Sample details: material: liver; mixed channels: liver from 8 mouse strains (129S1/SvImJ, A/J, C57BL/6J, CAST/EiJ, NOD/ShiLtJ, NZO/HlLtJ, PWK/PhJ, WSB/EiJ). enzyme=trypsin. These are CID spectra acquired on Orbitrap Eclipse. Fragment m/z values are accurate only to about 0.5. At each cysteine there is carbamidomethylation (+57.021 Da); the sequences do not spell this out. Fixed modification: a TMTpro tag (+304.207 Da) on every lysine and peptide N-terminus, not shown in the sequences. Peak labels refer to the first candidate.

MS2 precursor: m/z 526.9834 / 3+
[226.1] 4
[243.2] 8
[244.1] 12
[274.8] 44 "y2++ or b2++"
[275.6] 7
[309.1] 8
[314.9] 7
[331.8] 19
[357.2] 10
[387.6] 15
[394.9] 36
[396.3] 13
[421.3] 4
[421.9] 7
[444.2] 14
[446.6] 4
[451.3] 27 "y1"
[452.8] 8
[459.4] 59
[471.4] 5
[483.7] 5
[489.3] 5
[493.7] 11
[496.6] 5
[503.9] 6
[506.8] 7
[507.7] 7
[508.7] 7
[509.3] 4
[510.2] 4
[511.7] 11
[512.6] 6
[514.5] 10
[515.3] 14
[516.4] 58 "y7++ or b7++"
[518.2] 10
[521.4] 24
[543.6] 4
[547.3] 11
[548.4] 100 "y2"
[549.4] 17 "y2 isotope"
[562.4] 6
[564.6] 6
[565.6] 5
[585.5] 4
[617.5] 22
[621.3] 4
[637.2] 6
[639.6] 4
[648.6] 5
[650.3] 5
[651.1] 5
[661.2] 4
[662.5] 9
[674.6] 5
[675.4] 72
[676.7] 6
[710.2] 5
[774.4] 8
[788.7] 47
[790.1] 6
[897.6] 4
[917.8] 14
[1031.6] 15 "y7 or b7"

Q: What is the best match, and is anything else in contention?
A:
  NEPSVSIPK (confidence 0.85)